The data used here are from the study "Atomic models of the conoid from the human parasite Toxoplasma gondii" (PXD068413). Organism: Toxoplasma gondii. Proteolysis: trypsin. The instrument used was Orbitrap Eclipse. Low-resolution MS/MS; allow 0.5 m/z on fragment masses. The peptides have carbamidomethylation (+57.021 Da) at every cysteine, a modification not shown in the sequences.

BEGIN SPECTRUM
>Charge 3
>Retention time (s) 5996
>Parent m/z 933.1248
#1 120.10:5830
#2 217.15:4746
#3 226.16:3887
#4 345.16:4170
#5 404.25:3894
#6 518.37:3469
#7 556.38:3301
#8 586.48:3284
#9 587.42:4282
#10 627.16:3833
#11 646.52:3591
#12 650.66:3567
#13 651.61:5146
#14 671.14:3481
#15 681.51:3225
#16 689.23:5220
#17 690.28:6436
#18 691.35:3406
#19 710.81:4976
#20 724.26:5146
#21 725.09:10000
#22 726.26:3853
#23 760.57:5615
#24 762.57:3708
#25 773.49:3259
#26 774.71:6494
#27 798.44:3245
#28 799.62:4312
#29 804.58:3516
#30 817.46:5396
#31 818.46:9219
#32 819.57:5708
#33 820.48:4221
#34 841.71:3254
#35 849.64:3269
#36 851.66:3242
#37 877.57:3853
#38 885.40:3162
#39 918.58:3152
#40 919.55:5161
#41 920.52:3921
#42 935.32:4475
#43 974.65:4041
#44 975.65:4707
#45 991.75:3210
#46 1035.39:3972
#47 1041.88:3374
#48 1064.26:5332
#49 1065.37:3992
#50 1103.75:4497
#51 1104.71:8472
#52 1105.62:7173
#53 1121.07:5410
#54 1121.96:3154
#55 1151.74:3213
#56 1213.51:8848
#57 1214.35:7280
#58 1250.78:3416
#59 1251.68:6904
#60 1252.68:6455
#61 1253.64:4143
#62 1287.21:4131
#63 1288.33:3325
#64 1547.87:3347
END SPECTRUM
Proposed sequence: AGPFGQLFRPDN[Deamidated]FVFGQTGAGNNWAK
Estimated probability: 0.40
Could also be: AGPFGQLFRPDNFVFGQ[Deamidated]TGAGNNWAK - 0.20; AGPFGQLFRPDNFVFGQTGAGN[Deamidated]NWAK - 0.15; AGPFGQLFRPDNFVFGQTGAGNNWAK at M+1 - 0.05
Precursor neutral mass: 2796.353 Da
Assigned peaks (top candidate): [(404.25, "y3 +WAK"), (518.37, "y4 +N"), (689.23, "y6 +GN"), (760.57, "y7 +A"), (817.46, "y8 +G"), (918.58, "y9 +T"), (1103.75, "y11 +GQ"), (1250.78, "y12 +F"), (1064.26, "y19^2+"), (1213.51, "y22^2+ +GQL"), (226.16, "b3 +AGP"), (818.46, "b8"), (974.65, "b9 +R"), (651.61, "b12^2+ +PDN[Deamidated]"), (725.09, "b13^2+ +F"), (1547.87, "b14 +V"), (774.71, "b14^2+"), (120.10, "F immonium"), (819.57, "b8 M+1")]